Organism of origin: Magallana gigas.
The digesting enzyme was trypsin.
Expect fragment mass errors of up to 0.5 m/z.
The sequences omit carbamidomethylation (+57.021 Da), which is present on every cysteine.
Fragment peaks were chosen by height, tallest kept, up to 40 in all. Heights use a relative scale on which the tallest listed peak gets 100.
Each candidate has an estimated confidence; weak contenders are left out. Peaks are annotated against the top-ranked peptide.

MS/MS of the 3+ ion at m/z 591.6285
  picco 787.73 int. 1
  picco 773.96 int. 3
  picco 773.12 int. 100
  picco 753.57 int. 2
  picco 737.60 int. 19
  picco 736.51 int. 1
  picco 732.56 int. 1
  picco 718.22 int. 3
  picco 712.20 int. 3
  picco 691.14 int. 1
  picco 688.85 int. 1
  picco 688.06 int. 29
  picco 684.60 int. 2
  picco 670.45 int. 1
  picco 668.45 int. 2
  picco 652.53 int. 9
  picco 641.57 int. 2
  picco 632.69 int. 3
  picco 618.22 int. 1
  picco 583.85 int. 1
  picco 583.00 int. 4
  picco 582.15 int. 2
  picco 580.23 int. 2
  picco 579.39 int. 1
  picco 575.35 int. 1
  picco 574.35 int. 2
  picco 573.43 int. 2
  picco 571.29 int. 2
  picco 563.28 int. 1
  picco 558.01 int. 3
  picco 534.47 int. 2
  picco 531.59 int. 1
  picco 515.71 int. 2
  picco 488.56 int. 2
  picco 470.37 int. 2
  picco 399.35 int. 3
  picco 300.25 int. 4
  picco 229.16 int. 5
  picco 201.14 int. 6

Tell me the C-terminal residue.
K, lysine.

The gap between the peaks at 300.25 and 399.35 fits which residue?
The spacing comes out at 99.10. That corresponds to valine (V), residue mass 99.07.

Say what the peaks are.
201.14 -> a2, 229.16 -> b2, 300.25 -> b3, 399.35 -> b4, 652.53 -> y10++, 688.06 -> y11++, 737.60 -> y12++, 773.12 -> y13++

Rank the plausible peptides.
DIAVAIQDYIHEEEK - high

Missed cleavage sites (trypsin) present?
No missed cleavages.

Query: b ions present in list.
b2, b3 and b4.